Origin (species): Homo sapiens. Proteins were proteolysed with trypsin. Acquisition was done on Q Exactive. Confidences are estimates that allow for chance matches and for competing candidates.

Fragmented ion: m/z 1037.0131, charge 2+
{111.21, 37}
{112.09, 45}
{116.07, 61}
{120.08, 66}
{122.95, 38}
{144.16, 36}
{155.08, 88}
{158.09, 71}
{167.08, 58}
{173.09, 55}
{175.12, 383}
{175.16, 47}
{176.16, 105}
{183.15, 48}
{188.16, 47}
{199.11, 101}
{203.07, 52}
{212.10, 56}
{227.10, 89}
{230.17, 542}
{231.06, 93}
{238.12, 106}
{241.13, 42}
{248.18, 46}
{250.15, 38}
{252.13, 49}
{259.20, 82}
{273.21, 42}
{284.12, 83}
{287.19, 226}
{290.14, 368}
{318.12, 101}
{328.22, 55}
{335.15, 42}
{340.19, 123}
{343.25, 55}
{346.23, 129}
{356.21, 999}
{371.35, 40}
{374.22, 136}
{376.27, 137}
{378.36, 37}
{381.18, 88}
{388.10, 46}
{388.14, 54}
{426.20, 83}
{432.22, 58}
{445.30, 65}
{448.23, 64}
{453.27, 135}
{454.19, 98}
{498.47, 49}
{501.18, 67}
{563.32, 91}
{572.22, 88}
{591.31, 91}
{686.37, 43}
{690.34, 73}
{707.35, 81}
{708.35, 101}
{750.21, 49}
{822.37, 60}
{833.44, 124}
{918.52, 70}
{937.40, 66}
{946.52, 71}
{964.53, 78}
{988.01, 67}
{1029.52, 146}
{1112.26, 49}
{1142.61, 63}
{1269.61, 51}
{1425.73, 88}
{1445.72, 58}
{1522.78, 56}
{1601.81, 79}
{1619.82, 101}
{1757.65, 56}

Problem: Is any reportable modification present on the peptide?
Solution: Yes. Present: a TMT 6/10/11-plex tag on the N-terminus and phosphorylation on S2.

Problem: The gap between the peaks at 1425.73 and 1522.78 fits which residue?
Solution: The gap is 97.05, which matches proline (P), residue mass 97.05.

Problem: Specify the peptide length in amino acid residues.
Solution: 17 residues long.

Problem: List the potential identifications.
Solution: {"(+229.16)-GS(+79.97)PPGPELPIETALDDR": 0.99}

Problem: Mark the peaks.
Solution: 356.21 (b2-H3PO4); 230.17 (intact tag); 175.12 (y1); 290.14 (y2); 287.19 (b1); 1029.52 (y9); 453.27 (b3-H3PO4); 833.44 (b7-H3PO4); 340.19 (internal-PEL); 199.11 (internal-PE-CO); 1619.82 (y15); 454.19 (b2); 231.06 (internal-DD); 591.31 (internal-PPGPEL); 227.10 (internal-PE); 155.08 (internal-PG); 1425.73 (y13); 381.18 (internal-PGPE); 284.12 (internal-GPE); 426.20 (a2); 259.20 (a1); 1601.81 (y15-H2O); 690.34 (y6); 158.09 (y1-NH3); 946.52 (b8-H3PO4); 988.01 (parent-H3PO4++); 1142.61 (y10); 1522.78 (y14); 173.09 (internal-TA); 388.14 (y3-NH3); 203.07 (internal-DD-CO); 252.13 (internal-PPG); 112.09 (immonium R-NH3)

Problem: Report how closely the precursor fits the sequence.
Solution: That is an error of +4.2 ppm, since the calculated m/z is 1037.0088.

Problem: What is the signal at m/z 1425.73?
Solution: mz=1425.73; ion=y13; description=the last 13 residues (GPELPIETALDDR), charge 1+